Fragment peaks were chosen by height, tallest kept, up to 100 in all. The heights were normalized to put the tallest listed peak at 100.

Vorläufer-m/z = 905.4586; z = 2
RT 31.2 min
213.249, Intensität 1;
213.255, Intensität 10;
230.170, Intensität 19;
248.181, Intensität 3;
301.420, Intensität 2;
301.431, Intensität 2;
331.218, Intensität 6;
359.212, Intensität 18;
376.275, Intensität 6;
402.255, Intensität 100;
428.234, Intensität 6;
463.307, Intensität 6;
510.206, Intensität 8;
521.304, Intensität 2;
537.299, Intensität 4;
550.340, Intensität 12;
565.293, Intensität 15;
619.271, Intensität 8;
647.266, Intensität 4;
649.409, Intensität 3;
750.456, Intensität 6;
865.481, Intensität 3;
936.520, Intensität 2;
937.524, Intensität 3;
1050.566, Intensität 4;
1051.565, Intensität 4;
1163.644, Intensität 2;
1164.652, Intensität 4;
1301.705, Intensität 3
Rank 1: (tmt)-EC(triox)HLNADTVSSK(tmt)
Confidence: fairly confident
Modifications: a TMT 6/10/11-plex tag on the N-terminus, trioxidation on C2 and a TMT 6/10/11-plex tag on K12 | Chemical formula: C68[13C]8H126N18[15N]2O28S | Precursor mass error: +2.6 ppm | Cleavages seen: 11 of 11 | Taxon: Mus musculus | Residues whose order the peaks leave open: none
Peak labels: y1+ +K(tmt) at 376.275, y2+ +S at 463.307, y3+ +S at 550.340, y4+ +V at 649.409, y5+ +T at 750.456, y6+ +D at 865.481, y7+ +A at 936.520, y8+ +N at 1050.566, y9+ +L at 1163.644, b1+ +(tmt)-E at 359.212, b2+ +C(triox) at 510.206, b3+ +H at 647.266, a1+ at 331.218, a3+ at 619.271, tag ion at 230.170, y8+ 13C at 1051.565

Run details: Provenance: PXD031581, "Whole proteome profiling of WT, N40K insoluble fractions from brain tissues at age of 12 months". The sample comes from Mus musculus. Conditions of this sample: run type: fraction series; material: hippocampus; time: 12 months of age; extract: RIPA-insoluble fraction (8 M urea, 2% SDS); tmt mix: wild type and N40K transgenic; fraction: 30. The proteins underwent trypsin digestion. Data were collected with HCD fragmentation on Q Exactive HF.